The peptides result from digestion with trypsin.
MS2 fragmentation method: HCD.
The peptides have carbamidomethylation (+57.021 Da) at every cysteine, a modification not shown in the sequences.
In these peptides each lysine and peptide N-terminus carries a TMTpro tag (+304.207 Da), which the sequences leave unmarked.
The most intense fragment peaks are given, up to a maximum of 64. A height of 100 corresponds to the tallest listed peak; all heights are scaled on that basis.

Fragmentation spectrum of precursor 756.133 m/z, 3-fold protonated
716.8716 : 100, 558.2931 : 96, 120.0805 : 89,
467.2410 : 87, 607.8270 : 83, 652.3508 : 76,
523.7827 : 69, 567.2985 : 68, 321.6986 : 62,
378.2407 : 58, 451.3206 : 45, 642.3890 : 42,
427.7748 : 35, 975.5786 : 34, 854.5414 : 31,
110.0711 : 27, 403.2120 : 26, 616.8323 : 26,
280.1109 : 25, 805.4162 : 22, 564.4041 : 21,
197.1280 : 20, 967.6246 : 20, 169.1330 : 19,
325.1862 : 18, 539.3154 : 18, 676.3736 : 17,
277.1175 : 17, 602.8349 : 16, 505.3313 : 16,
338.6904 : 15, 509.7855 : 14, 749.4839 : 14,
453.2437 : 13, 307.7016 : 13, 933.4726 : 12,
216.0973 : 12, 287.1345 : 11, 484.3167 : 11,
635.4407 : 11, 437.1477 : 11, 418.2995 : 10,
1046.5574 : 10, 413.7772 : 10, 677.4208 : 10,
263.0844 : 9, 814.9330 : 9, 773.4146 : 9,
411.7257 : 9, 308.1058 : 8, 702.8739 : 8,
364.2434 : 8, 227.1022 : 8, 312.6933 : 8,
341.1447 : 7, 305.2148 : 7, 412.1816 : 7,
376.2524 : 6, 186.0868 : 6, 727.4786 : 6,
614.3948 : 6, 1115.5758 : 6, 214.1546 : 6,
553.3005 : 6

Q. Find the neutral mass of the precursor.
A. Take the m/z, subtract 1.00728, multiply what remains by 3, and you get 2265.377 Da.

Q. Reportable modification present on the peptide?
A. None to report.

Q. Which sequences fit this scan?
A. ISHLVLPVQPENALK
Estimated confidence: 99%

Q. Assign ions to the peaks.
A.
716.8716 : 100 unassigned, 558.2931 : 96 unassigned, 120.0805 : 89 unassigned,
467.2410 : 87 unassigned, 607.8270 : 83 unassigned, 652.3508 : 76 unassigned,
523.7827 : 69 unassigned, 567.2985 : 68 unassigned, 321.6986 : 62 b3++,
378.2407 : 58 b4++, 451.3206 : 45 y1+, 642.3890 : 42 b3+,
427.7748 : 35 b5++, 975.5786 : 34 y6+, 854.5414 : 31 b5+,
110.0711 : 27 immonium H, 403.2120 : 26 unassigned, 616.8323 : 26 unassigned,
280.1109 : 25 unassigned, 805.4162 : 22 unassigned, 564.4041 : 21 y2+,
197.1280 : 20 unassigned, 967.6246 : 20 b6+, 169.1330 : 19 unassigned,
325.1862 : 18 int(PVQ), 539.3154 : 18 unassigned, 676.3736 : 17 unassigned,
277.1175 : 17 unassigned, 602.8349 : 16 unassigned, 505.3313 : 16 b2+,
338.6904 : 15 unassigned, 509.7855 : 14 unassigned, 749.4839 : 14 y4+,
453.2437 : 13 unassigned, 307.7016 : 13 unassigned, 933.4726 : 12 unassigned,
216.0973 : 12 unassigned, 287.1345 : 11 unassigned, 484.3167 : 11 b6++,
635.4407 : 11 y3+, 437.1477 : 11 unassigned, 418.2995 : 10 b1+,
1046.5574 : 10 unassigned, 413.7772 : 10 unassigned, 677.4208 : 10 unassigned,
263.0844 : 9 unassigned, 814.9330 : 9 unassigned, 773.4146 : 9 unassigned,
411.7257 : 9 unassigned, 308.1058 : 8 unassigned, 702.8739 : 8 unassigned,
364.2434 : 8 unassigned, 227.1022 : 8 unassigned, 312.6933 : 8 b3-H2O++,
341.1447 : 7 int(PEN), 305.2148 : 7 tag ion, 412.1816 : 7 int(PENA),
376.2524 : 6 unassigned, 186.0868 : 6 unassigned, 727.4786 : 6 unassigned,
614.3948 : 6 a3+, 1115.5758 : 6 unassigned, 214.1546 : 6 unassigned,
553.3005 : 6 unassigned